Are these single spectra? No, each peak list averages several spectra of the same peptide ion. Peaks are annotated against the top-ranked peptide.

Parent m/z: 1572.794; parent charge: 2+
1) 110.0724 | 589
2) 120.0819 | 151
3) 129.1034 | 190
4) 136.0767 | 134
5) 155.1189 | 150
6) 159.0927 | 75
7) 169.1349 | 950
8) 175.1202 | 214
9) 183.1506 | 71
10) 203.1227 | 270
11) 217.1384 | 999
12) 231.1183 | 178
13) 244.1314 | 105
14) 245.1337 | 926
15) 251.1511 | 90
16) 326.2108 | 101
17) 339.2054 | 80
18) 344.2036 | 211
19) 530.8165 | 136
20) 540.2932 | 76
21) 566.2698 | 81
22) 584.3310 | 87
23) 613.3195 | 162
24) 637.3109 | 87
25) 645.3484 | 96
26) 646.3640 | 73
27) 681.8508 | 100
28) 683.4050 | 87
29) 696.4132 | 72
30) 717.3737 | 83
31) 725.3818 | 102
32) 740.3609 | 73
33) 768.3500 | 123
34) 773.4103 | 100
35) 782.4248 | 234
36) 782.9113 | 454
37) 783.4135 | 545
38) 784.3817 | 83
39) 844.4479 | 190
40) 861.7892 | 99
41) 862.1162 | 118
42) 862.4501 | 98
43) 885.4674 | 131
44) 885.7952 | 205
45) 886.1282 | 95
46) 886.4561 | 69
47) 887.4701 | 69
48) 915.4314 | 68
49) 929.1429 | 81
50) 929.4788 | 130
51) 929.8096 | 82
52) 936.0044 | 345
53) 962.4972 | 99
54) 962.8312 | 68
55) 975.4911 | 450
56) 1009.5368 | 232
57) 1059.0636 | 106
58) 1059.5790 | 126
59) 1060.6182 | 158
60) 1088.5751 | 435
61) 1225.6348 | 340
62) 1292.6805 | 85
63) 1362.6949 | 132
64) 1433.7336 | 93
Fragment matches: y1 +R at 175.1202, y5 at 645.3484, y6 +Q at 773.4103, y7 +A at 844.4479, y8 +M at 975.4911, y9 +L at 1088.5751, y10 +H at 1225.6348, y11 +H at 1362.6949, y12 +A at 1433.7336, y16^2 at 887.4701, y17^2 +P at 936.0044, y18^2 +F at 1009.5368, y19^2 +V at 1059.0636, b2 +LM at 245.1337, b3 +V at 344.2036, a2 at 217.1384, internal MV-28 at 203.1227, internal MV at 231.1183, internal HL at 251.1511, internal PGLA at 339.2054, imm. H at 110.0724, imm. F at 120.0819, imm. W at 159.0927, y19^2 13C at 1059.5790
Rank 1: LMVM(ox)AGGTGGHVFPGLAVAHHLMAQGWQVR
Match probability: 98%
PTMs: oxidation on M4
Formula: C140H218N42O35S3
Calculated monoisotopic mass: 3143.5732 Da
Explained intensity: 52%
Backbone bonds with an ion: 15 of 29

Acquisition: The sample was obtained from Escherichia coli. Dissociation method: HCD.